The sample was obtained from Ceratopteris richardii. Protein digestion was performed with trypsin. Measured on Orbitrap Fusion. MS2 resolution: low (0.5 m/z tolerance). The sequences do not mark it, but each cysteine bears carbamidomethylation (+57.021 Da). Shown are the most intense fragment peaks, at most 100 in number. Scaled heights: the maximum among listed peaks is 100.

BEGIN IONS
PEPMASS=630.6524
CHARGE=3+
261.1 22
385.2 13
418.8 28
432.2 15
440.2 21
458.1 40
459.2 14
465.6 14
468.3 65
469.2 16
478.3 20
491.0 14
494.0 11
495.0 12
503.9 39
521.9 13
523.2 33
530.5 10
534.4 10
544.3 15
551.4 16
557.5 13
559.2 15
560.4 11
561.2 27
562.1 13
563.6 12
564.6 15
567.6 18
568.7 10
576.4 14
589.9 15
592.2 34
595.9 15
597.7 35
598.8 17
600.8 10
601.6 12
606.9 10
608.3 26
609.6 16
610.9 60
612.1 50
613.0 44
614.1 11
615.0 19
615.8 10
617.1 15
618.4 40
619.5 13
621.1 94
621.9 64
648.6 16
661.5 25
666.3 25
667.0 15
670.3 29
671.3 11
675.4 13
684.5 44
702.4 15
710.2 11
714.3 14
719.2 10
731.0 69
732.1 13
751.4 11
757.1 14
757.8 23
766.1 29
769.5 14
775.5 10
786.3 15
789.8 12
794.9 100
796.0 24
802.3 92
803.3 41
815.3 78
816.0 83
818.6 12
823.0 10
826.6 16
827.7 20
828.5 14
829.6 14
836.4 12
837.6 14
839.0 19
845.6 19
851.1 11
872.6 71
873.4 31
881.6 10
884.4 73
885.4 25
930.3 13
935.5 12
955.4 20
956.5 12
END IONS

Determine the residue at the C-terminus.
K (lysine).

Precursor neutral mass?
The calculation (m/z − 1.00728) × 3 returns 1888.935 Da.

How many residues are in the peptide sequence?
Number of residues: 16.

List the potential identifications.
IRPNPEEVADVM(ox)YVNK 99%

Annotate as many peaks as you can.
y2 (261.1) | y4 (523.2) | y5 (670.3) | y6 (769.5) | y7 (884.4) | y8 (955.4) | y8^2 (478.3) | y10^2 (592.2) | b7 (836.4) | b8 (935.5) | b8^2 (468.3) | b9^2 (503.9) | b11^2 (610.9) | b12^2 (684.5) | b13^2 (766.1) | b14^2 (815.3) | b15^2 (872.6) | b10^2 or b5-17 (561.2) | y5 M+1 (671.3) | y7 M+1 (885.4) | y8 M+1 (956.5)

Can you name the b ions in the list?
b7, b8, b9, b11, b12, b13, b14 and b15.

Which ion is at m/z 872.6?
m/z: 872.6 | Ion: b15^2 | Description: the first 15 residues (IRPNPEEVADVMYVN), charge 2+